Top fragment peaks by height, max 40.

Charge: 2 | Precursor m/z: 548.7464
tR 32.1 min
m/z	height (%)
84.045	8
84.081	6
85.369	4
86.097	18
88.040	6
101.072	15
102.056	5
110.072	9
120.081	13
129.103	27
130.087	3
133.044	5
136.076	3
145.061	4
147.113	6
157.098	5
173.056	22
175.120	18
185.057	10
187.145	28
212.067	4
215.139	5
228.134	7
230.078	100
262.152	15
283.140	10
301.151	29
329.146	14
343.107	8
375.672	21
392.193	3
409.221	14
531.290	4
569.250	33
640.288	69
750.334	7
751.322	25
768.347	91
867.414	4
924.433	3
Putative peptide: DGGVQAC[+57.0215]FSR (prob. 0.99)
Modified residues: carbamidomethylation on C7 | Calculated mass: 1095.4767 Da | Bonds covered: 8 of 9 | Organism: Homo sapiens | Precursor neutral mass: 1095.478 Da
Assignments:
84.045	Q-NH3 immonium
88.040	a1
101.072	Q immonium
120.081	F immonium
129.103	internal GV-CO
133.044	C(cam) immonium
145.061	a2
157.098	internal GV
173.056	b2
175.120	y1
212.067	b3-H2O
228.134	internal VQ
230.078	b3
262.152	y2
301.151	a4
329.146	b4
375.672	y6-H2O^2
392.193	y3-NH3
409.221	y3
569.250	y4
640.288	y5
750.334	y6-H2O
751.322	y6-NH3
768.347	y6
867.414	y7
924.433	y8

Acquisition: Taxon: Homo sapiens. The sample: time: 1 h; method: label-free. Cleaved with trypsin. How were the ions fragmented? By HCD.